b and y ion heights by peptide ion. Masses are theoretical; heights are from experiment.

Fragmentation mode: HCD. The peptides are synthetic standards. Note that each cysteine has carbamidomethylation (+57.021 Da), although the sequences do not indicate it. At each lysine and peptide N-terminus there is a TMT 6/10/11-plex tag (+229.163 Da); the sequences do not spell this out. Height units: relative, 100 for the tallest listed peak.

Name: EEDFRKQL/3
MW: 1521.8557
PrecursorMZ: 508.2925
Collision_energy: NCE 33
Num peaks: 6
359.213 1 b1
460.798 100 y5++
488.255 2 b2
518.311 1 y6++
603.282 39 b3
617.418 1 y3

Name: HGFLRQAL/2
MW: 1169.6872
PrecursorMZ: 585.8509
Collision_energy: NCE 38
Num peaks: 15
132.102 20 y1
203.139 18 y2
342.705 9 b4++
367.229 54 b1
420.756 100 b5++
424.251 15 b2
484.785 24 b6++
487.299 11 y4
520.304 22 b7++
571.319 66 b3
600.383 11 y5
684.403 31 b4
747.451 9 y6
804.473 99 y7
840.504 11 b5

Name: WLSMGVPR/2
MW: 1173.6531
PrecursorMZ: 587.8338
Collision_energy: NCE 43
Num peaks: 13
175.119 64 y1
272.172 67 y2
371.240 4 y3
416.250 67 b1
428.262 17 y4
529.334 37 b2
559.302 13 y5
616.366 55 b3
646.334 30 y6
747.406 29 b4
759.418 38 y7
804.428 100 b5
903.496 13 b6

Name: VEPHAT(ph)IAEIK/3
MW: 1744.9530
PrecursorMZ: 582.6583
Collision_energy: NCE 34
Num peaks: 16
329.239 15 b1
346.700 100 b4++
376.276 71 y1
382.219 37 b5++
458.281 70 b2
472.726 24 b6++
489.360 58 y2
555.334 28 b3
564.786 11 b8++
618.402 58 y3
629.308 8 b9++
644.847 9 y9++
689.440 100 y4
692.393 24 b4
763.430 5 b5
802.524 26 y5

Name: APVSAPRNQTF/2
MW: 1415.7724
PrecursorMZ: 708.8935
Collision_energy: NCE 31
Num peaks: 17
166.086 1 y1
267.134 2 y2
301.207 46 b1
398.260 1 b2
454.779 4 b7++
497.328 5 b3
511.801 2 b8++
558.793 3 y10++
575.830 2 b9++
584.361 4 b4
626.354 7 b10++
655.398 16 b5
762.389 7 y6
833.426 5 y7
920.458 11 y8
1019.527 4 y9
1116.580 100 y10

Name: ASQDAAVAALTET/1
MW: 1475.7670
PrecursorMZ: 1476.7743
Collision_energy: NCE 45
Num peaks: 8
301.207 26 b1
388.239 16 b2
516.298 11 b3
631.325 100 b4
702.362 33 b5
773.399 21 b6
872.468 5 b7
943.505 2 b8

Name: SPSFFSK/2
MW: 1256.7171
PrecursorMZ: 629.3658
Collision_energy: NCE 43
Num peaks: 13
317.202 100 b1
376.276 45 y1
414.255 2 b2
463.308 59 y2
471.268 3 y6++
501.287 22 b3
610.376 39 y3
648.355 20 b4
757.445 15 y4
795.424 10 b5
844.477 14 y5
882.456 5 b6
941.529 39 y6

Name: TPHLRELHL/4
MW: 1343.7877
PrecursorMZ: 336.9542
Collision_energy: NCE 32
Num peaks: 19
132.102 22 y1
278.843 5 b5+++
283.168 16 b3++
321.857 17 b6+++
331.218 100 b1
334.198 6 y5++
338.866 2 y8+++
339.710 3 b4++
359.552 3 b7+++
390.740 12 y6++
417.761 27 b5++
459.269 12 y7++
482.282 63 b6++
507.796 2 y8++
538.824 18 b7++
565.330 7 b3
667.389 4 y5
678.414 1 b4
780.473 3 y6

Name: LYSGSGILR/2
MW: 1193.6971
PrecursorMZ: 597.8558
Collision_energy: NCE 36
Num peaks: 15
175.119 69 y1
288.203 5 y2
343.254 34 b1
401.287 2 y3
458.309 3 y4
506.318 14 b2
593.350 11 b3
602.362 11 y6
650.371 10 b4
689.394 20 y7
737.403 13 b5
794.425 100 b6
852.457 71 y8
907.509 51 b7
1020.593 22 b8

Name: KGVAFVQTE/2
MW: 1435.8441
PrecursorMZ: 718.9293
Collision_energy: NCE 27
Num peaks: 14
148.060 6 y1
249.108 10 y2
377.167 6 y3
407.781 12 b4++
481.315 41 b5++
530.850 53 b6++
587.428 5 b1
594.879 100 b7++
645.403 41 b8++
743.518 5 b3
814.555 10 b4
961.624 13 b5
1060.692 16 b6
1188.750 6 b7

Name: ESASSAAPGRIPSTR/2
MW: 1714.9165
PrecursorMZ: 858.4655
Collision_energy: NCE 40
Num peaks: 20
175.119 59 y1
276.167 6 y2
359.213 61 b1
446.245 39 b2
460.251 50 y4
517.282 29 b3
572.301 33 b10++
573.336 19 y5
604.314 35 b4
628.843 13 b11++
635.847 6 y13++
679.363 22 y14++
691.346 36 b5
720.886 10 b13++
762.383 69 b6
771.410 14 b14++
833.420 100 b7
883.511 12 y8
987.494 9 b9
1143.596 15 b10